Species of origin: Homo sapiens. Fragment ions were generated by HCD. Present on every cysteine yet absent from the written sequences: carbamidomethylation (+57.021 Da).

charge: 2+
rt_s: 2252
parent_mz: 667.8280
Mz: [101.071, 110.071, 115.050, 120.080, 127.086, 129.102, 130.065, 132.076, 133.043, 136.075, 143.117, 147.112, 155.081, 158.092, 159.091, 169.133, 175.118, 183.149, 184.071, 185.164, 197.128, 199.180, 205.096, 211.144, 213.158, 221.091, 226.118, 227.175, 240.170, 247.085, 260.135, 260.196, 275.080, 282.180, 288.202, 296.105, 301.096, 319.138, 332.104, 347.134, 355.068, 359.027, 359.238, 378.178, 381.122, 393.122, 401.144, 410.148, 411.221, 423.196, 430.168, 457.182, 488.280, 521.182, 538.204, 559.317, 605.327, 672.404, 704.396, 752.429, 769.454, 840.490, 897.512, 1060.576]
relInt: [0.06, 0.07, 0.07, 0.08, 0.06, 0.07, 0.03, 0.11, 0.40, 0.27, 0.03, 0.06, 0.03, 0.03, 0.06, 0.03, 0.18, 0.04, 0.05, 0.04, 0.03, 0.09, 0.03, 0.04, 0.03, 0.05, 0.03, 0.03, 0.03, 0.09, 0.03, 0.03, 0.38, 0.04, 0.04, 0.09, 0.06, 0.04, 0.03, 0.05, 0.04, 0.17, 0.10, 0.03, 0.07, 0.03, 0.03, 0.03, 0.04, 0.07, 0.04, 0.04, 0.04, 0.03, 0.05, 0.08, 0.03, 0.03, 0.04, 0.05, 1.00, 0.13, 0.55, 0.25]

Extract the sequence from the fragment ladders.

The precursor ion (m/z 667.8280, charge 2+) has a neutral mass of 1333.641 Da.

y ions read from the C-terminal end; the starting point is water plus a proton (19.018):
y1 175.118: +156.100 = R
y2 288.202: +113.084 = L/I
y3 359.238: +71.036 = A
y4 488.280: +129.042 = E
y5 559.317: +71.037 = A
y6 672.404: +113.087 = L/I
y7 769.454: +97.050 = P
y8 840.490: +71.036 = A
y9 897.512: +57.022 = G
y10 1060.576: +163.064 = Y
Delta (MH+ - last y): 274.07 = a gap that fits C(+57.02) + N (order open)

b ions, from the N-terminus, starting at a proton (1.007):
b(n) 115.050: +114.043 = perhaps N, or G + G
b(n) 275.080: +160.030 = C(+57.02)

These steps get as far as [114.043]CYGAPLAEALR, leaving the gaps open. I and L are not distinguished.

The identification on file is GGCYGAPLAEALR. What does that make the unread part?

114.043 = GG (calculated 114.043)
The peptide's calculated mass is 1333.645 Da.

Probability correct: 0.99
Assignments:
y7	769.45
y9	897.51
immonium C(cam)	133.04
b3	275.08
immonium Y	136.08
y10	1060.58
y1	175.12
y8	840.49
y3	359.24
a3	247.09
y5	559.32
b2	115.05
GCY internal	381.12
YG internal	221.09
y7-NH3	752.43
y2	288.20
PL-CO internal	183.15
y4	488.28
PL internal	211.14
APL internal	282.18
PLAE internal	411.22
y6	672.40
y1-NH3	158.09
GAP internal	226.12